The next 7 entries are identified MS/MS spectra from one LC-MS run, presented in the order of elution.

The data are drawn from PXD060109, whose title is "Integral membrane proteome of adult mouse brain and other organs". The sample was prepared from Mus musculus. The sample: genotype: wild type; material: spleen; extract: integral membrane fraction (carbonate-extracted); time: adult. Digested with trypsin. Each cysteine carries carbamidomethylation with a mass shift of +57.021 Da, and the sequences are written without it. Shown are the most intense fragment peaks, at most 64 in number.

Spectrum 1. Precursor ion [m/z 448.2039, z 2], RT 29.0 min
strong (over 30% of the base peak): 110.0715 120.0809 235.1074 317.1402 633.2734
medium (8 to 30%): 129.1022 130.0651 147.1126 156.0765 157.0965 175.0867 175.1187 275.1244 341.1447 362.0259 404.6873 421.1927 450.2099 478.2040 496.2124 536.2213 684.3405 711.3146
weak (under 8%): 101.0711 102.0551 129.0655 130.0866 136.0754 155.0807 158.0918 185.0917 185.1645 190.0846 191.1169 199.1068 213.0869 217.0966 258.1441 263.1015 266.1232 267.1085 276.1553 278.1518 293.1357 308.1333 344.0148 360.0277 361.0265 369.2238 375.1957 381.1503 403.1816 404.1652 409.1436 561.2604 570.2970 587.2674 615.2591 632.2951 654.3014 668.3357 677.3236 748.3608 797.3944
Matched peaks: 129.10 y1-H2O | 130.09 y1-NH3 | 147.11 y1 | 157.10 a2 | 185.09 b2 | 278.15 y2 | 404.69 y8²⁺ | 711.31 y7
Interpretation: SPGGSTMMK - 90%
Molecular formula: C35H62N10O13S2; Precursor mass error: -0.8 ppm; Cleavages seen: 4 of 8; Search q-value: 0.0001

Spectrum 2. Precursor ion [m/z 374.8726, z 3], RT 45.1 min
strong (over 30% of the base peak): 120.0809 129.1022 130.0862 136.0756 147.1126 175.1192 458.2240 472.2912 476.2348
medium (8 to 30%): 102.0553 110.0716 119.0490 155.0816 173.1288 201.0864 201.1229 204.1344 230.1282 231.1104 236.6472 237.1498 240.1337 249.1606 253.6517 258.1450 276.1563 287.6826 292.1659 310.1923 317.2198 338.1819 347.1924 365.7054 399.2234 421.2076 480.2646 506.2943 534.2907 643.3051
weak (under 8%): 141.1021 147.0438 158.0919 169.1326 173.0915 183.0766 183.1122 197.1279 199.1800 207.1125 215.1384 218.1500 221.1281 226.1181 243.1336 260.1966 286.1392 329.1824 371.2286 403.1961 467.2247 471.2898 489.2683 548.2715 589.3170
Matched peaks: 102.06 E immonium | 129.10 y1-H2O | 130.09 y1-NH3 | 136.08 Y immonium | 147.11 y1 | 173.09 internal-EA-CO | 183.08 internal-EA-H2O | 201.09 internal-EA | 215.14 internal-EI-CO | 243.13 internal-EI | 258.15 y2-H2O | 276.16 y2 | 292.17 b2 | 329.18 y3-H2O | 347.19 y3 | 371.23 internal-KEI | 403.20 b3-H2O | 421.21 b3 | 458.22 y4-H2O | 476.23 y4 | 506.29 a4 | 534.29 b4 | 589.32 y5
Interpretation: YKEIIEAEK - 99%
Molecular formula: C51H83N11O17; Precursor mass error: -0.8 ppm; Cleavages seen: 7 of 8; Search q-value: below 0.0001

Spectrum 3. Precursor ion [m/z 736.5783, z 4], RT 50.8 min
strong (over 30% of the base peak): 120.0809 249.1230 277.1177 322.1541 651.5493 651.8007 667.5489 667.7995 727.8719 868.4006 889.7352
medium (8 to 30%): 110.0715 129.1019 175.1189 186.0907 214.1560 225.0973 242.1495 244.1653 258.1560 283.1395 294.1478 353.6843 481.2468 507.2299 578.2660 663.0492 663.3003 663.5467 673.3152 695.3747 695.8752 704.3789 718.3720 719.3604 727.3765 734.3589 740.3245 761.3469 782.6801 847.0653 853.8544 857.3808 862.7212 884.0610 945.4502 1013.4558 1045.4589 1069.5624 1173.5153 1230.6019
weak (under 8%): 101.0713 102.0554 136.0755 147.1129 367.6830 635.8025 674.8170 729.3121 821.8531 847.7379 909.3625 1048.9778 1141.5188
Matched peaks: 101.07 Q immonium | 102.06 E immonium | 110.07 H immonium | 120.08 F immonium | 136.08 Y immonium | 175.12 y1 | 249.12 a2 | 258.16 y2-CH4SO | 277.12 b2 | 283.14 internal-PGQ | 322.15 y2 | 507.23 internal-PGQSH | 578.27 internal-PGQSHA | 667.55 y23⁴⁺ | 667.80 y23⁴⁺+i | 673.32 y5 | 821.85 y13-CH4SO²⁺ | 853.85 y13²⁺ | 857.38 y22³⁺ | 889.74 y23³⁺ | 909.36 y14-NH3²⁺ | 1045.46 y17²⁺
Interpretation: FEPGQSHAGVVQYSHNQM(+15.99)QEHVDM(+15.99)R - 90%
Molecular formula: C123H183N39O42S2; Precursor mass error: +0.6 ppm; Cleavages seen: 7 of 24; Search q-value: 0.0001

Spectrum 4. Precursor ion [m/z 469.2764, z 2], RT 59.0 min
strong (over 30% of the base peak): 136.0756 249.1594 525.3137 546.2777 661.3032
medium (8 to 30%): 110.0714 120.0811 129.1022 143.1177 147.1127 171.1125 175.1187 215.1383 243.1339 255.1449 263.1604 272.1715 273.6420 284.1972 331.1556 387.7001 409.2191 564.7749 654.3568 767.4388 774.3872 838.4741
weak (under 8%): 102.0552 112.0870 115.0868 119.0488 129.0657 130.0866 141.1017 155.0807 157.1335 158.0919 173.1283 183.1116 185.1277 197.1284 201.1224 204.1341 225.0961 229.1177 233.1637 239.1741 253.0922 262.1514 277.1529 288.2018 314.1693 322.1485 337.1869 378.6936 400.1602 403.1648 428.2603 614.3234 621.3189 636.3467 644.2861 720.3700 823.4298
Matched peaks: 102.06 E immonium | 112.09 R-NH3 immonium | 143.12 a2 | 158.09 y1-NH3 | 171.11 b2 | 175.12 y1 | 255.14 y2-NH3 | 263.16 y5²⁺ | 272.17 y2 | 284.20 b3 | 314.17 internal-AIE | 428.26 y4 | 525.31 y5 | 636.35 y6-H2O | 654.36 y6 | 767.44 y7 | 838.47 y8
Interpretation: VAIEPGVPR - 99%
Molecular formula: C42H72N12O12; Precursor mass error: -1.1 ppm; Cleavages seen: 7 of 8; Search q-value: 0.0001

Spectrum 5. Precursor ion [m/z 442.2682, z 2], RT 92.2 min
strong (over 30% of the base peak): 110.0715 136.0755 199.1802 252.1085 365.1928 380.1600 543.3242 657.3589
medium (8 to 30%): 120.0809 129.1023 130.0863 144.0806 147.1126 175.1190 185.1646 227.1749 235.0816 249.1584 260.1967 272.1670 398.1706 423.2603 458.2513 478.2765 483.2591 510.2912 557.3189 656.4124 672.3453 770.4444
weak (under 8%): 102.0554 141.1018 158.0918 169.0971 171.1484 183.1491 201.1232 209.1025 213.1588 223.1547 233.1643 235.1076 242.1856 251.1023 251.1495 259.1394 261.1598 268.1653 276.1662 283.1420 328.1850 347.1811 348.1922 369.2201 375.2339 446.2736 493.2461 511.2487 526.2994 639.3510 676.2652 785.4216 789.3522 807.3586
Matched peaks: 120.08 F immonium | 129.10 y1-H2O | 130.09 y1-NH3 | 136.08 Y immonium | 147.11 y1 | 199.18 a2 | 227.17 b2 | 242.19 y2-H2O | 260.20 y2 | 348.19 internal-IFS | 380.16 internal-FSY-H2O | 398.17 internal-FSY | 423.26 y3 | 510.29 y4 | 639.35 y5-H2O | 657.36 y5 | 770.44 y6
Interpretation: IIFSYIK - 99%
Molecular formula: C45H70N8O10; Precursor mass error: +0.4 ppm; Cleavages seen: 6 of 6; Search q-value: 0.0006
Further peaks fit a co-eluting peptide: NHILLEDAHASTLHLPAVTR [z=5] - 175.12 y1 | 252.11 b2 | 276.17 y2 | 365.19 b3 | 375.23 y3 | 446.27 y4 | 478.28 b4 | 543.32 y5 | 656.41 y6

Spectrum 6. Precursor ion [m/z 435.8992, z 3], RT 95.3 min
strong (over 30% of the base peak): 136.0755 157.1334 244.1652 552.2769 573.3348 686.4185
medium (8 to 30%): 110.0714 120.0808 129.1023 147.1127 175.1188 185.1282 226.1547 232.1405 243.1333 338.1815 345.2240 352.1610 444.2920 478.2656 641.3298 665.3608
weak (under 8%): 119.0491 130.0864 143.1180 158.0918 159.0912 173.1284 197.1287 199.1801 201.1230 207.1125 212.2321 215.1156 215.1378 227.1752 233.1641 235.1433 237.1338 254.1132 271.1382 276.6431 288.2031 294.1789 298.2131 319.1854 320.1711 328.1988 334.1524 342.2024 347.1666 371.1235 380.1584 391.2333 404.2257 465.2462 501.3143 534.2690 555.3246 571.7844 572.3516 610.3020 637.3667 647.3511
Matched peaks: 110.07 H immonium | 120.08 F immonium | 129.10 y1-H2O | 130.09 y1-NH3 | 136.08 Y immonium | 147.11 y1 | 173.13 a2 | 201.12 b2 | 226.15 y2-H2O | 237.13 internal-HV | 244.17 y2 | 276.64 b5²⁺ | 320.17 b3-H2O | 338.18 b3 | 352.16 internal-HVD | 391.23 y3 | 465.25 internal-IHVD | 478.27 y4 | 534.27 b5-H2O | 552.28 b5 | 637.37 a6 | 641.33 y5 | 647.35 b6-H2O | 665.36 b6
Interpretation: SIHVDIYSFPK - 99%
Molecular formula: C62H92N14O17; Precursor mass error: -0.5 ppm; Cleavages seen: 8 of 10; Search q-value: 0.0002

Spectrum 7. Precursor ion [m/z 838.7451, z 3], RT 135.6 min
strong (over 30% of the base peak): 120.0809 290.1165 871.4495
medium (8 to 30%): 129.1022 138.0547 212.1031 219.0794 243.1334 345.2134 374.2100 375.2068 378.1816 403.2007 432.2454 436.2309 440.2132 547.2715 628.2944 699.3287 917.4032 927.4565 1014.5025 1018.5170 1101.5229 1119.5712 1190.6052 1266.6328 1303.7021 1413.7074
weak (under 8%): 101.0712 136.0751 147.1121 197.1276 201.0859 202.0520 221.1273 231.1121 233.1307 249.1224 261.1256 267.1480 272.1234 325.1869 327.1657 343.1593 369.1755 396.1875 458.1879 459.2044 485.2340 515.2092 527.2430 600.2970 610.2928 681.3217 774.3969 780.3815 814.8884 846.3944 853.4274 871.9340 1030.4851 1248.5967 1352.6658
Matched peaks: 120.08 F immonium | 129.10 y1-H2O | 147.11 y1 | 212.10 internal-PN | 219.08 b2 | 221.13 internal-FT-CO | 231.11 internal-FT-H2O | 249.12 internal-FT | 272.12 internal-PSS | 290.12 b3 | 325.19 internal-PNI | 343.16 internal-NID | 345.21 y3 | 375.21 a4 | 403.20 b4 | 432.25 y4 | 436.23 y8²⁺ | 440.21 internal-PNID | 458.19 internal-PSSGE | 515.21 internal-PSSGEG | 527.24 internal-PNIDS | 547.27 y5 | 774.40 y7 | 871.45 y8 | 917.40 b10 | 1018.52 y9 | 1030.49 b11 | 1101.52 b12 | 1119.57 y10 | 1248.60 b13 | 1266.63 y11 | 1413.71 y12
Interpretation: AM(+15.99)ALPSSGEGLAFFTFPNIDSPTK - 99%
Molecular formula: C114H172N26O36S; Precursor mass error: -0.5 ppm; Cleavages seen: 15 of 23; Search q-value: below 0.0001